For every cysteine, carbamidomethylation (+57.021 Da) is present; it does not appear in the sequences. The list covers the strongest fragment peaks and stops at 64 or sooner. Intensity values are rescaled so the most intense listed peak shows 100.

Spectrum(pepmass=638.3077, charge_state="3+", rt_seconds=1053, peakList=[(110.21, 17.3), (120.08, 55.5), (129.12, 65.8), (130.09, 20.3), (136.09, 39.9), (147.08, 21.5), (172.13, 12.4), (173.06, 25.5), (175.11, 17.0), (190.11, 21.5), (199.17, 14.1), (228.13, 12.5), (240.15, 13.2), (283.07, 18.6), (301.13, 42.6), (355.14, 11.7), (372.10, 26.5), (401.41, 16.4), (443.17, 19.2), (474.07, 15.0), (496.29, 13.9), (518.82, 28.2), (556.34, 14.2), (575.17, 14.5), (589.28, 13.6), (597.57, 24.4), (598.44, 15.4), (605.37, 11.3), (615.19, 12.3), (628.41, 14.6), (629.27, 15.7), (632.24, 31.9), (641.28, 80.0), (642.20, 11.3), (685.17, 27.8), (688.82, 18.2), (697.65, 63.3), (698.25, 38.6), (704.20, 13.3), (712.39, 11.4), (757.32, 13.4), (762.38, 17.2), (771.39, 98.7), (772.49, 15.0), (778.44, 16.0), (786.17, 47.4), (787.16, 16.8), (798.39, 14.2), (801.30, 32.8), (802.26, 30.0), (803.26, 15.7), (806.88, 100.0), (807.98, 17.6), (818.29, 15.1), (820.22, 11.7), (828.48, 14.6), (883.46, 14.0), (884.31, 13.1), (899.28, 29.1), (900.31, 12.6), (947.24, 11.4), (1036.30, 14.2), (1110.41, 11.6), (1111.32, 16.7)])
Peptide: N[Deamidated]GQAFLSGTHLTGGGAMHR 90%
Elemental formula: C80H125N27O26S
Mass error: +0.2 ppm
Explained intensity: 53%
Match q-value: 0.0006
Source protein: Ribosomal RNA-processing protein 42 (Rrp42, Q29QQ9)
Observed mass: 1911.901 Da
Assigned peaks:
110.21,imm H
120.08,imm F
173.06,b2
175.11,y1
283.07,b3-H2O
301.13,b3
355.14,b4-NH3
372.10,b4
443.17,y3
518.82,y10²⁺
615.19,b6-NH3 or b12²⁺
628.41,y6
632.24,b6
641.28,y13²⁺
685.17,y7
697.65,y14²⁺
771.39,y15²⁺
786.17,y8
787.16,y8+i
801.30,b17²⁺
806.88,y16²⁺
899.28,y9 or y18²⁺
1036.30,y10

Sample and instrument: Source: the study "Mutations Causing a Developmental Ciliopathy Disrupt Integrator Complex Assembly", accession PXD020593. Organisms in this study: Drosophila melanogaster and Homo sapiens. Experimental condition: strain: S2. Digested with trypsin. Instrument = Orbitrap Fusion. The fragment scans are low resolution (about ±0.5 m/z).